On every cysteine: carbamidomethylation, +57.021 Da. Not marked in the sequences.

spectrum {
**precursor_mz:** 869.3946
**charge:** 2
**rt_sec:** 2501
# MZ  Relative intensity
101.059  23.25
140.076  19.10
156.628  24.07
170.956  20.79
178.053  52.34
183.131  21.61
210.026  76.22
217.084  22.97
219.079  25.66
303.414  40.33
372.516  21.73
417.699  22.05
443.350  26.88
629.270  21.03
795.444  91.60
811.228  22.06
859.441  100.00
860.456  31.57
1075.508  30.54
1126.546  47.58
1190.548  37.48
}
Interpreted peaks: 859.44 y_9 | 1075.51 y_11 | 1190.55 y_12 | 219.08 b_2 | 795.44 y_9-CH4SO | 1126.55 y_12-CH4SO
Interpretation: MSESLDSEPAM(+15.99)LAGGAR, 90%
Molecular formula: C69H116N20O28S2 | Mass error: +2.1 ppm | Intensity explained: 43% | Cleavages seen: 4 of 16 | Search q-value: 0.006 | Stretches of unproven order: M1-S2, E3-L5, S7-E8, P9-R17

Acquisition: The digestion used trypsin. The mass spectrometer used was Q Exactive, with HCD as the fragmentation method.